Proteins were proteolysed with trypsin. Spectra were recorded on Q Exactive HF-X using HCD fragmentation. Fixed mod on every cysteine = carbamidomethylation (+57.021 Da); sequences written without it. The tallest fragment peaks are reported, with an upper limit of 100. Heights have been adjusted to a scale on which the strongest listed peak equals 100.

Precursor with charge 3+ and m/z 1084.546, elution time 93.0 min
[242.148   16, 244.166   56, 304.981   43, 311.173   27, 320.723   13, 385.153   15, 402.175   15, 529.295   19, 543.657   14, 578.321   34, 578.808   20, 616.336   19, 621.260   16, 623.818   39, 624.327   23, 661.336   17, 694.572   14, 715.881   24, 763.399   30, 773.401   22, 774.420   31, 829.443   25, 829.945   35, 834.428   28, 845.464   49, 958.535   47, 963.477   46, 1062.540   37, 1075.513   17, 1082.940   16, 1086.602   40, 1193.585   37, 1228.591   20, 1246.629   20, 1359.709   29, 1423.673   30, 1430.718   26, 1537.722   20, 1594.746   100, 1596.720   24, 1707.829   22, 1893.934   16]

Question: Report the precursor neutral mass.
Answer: 3250.616 Da [(m/z − 1.00728) × 3].

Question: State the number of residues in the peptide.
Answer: 30 residues.

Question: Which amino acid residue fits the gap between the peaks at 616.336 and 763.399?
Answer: The gap comes to 147.063. The residue that fits is phenylalanine (F), residue mass 147.068.

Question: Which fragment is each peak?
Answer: internal LQ at 242.148; y2 at 244.166; b3 at 311.173; y5 at 529.295; y6 at 616.336; b11++ at 623.818; b6 at 661.336; b13++ at 715.881; y7 at 763.399; b7 at 774.420; b15++ at 829.443; b15++ M+1 at 829.945; y8 at 834.428; b8 at 845.464; b9 at 958.535; y9 at 963.477; y10 at 1062.540; b10 at 1086.602; y11 at 1193.585; b11 at 1246.629; b12 at 1359.709; y13 at 1423.673; y14 at 1537.722; y15 at 1594.746; y16 at 1707.829

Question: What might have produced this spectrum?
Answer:
- NPVHVNLALQCIANIGNTEMVEAFSGEVPK | near certain

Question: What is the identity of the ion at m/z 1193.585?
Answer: The peak at m/z 1193.585 comes from y11, that is, the last 11 residues (MVEAFSGEVPK), charge 1+.

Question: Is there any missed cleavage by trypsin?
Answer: No missed sites.